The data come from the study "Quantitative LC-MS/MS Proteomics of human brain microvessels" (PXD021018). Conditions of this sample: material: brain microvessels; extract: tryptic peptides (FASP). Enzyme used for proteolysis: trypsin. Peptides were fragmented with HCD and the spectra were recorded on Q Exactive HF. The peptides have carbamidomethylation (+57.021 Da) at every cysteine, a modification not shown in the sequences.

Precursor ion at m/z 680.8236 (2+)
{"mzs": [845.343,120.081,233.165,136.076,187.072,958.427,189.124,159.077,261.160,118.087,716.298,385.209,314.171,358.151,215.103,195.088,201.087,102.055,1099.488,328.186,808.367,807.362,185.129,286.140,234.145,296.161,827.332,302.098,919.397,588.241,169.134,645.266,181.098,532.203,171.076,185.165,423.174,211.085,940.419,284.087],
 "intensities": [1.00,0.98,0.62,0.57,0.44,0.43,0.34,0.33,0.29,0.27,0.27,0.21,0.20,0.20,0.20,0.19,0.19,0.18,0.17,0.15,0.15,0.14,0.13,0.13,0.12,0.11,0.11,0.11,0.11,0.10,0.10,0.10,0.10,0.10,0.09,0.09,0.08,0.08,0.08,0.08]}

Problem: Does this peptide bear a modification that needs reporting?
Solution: No, none.

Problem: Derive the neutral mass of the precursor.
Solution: 1359.633 Da, the result of (m/z minus 1.00728) times 2.

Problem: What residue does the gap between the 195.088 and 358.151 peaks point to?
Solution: The step is 163.063; tyrosine (Y) has residue mass 163.063 and matches it.

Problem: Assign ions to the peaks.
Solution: 118.087 (y1 +V), 189.124 (y2 +A), 195.088 (b2 +GH), 358.151 (b3 +Y), 588.241 (b5 +TE), 645.266 (b6 +G), 716.298 (b7 +A), 845.343 (b8 +E), 423.174 (b8++), 958.427 (b9 +L), 286.140 (y3-H2O), 385.209 (y4-H2O), 827.332 (b8-H2O), 940.419 (b9-H2O), 159.077 (internal EG-CO), 187.072 (internal EG), 201.087 (internal AE), 215.103 (internal VD), 296.161 (internal AEL-H2O), 314.171 (internal AEL), 328.186 (internal LVD), 102.055 (E immonium), 136.076 (Y immonium)

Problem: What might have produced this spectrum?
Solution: GHYTEGAELVDAV, probability 0.99

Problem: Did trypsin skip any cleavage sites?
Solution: No site was missed.

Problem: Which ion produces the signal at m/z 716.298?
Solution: It is b7 at m/z 716.298: the first 7 residues (GHYTEGA), charge 1+.